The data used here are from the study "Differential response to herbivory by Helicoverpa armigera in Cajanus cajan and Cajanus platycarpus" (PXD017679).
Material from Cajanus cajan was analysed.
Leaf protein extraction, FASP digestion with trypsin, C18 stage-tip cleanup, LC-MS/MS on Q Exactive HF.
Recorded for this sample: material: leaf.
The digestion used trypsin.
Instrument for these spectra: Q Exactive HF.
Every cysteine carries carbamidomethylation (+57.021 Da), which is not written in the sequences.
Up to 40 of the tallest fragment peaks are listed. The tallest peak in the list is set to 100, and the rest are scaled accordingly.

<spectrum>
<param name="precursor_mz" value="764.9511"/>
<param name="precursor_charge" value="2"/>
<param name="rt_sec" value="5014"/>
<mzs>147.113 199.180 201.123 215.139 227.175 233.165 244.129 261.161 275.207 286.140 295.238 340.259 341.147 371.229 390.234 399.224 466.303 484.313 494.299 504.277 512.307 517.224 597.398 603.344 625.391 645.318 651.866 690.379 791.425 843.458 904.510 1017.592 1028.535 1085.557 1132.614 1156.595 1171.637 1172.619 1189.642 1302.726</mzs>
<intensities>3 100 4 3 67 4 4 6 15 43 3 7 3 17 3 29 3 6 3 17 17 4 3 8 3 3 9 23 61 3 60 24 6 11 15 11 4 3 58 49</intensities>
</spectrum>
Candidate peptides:
#1 LILGDIITSVNDKK [secure]
Mods: none
Error: +0.3 ppm
Intensity explained: 89%
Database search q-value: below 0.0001
Protein's organism: Cajanus cajan
Assignments: [(147.113, "y_1"), (199.180, "a_2"), (215.139, "internal IT"), (227.175, "b_2"), (244.129, "internal DK"), (275.207, "y_2"), (286.140, "internal LGD"), (340.259, "b_3"), (390.234, "y_3"), (399.224, "internal ILGD"), (484.313, "a_5"), (494.299, "b_5-18"), (504.277, "y_4"), (512.307, "b_5"), (597.398, "a_6"), (603.344, "y_5"), (625.391, "b_6"), (651.866, "y_12^2+"), (690.379, "y_6"), (791.425, "y_7"), (904.510, "y_8"), (1017.592, "y_9"), (1132.614, "y_10"), (1171.637, "y_11-18"), (1172.619, "y_11-17"), (1189.642, "y_11"), (1302.726, "y_12")]
Looks chimeric with: FLIAGGGAPEIELSR (2+), giving b_2 261.161, y_7 843.458, y_10 1028.535, y_11 1085.557, y_12 1156.595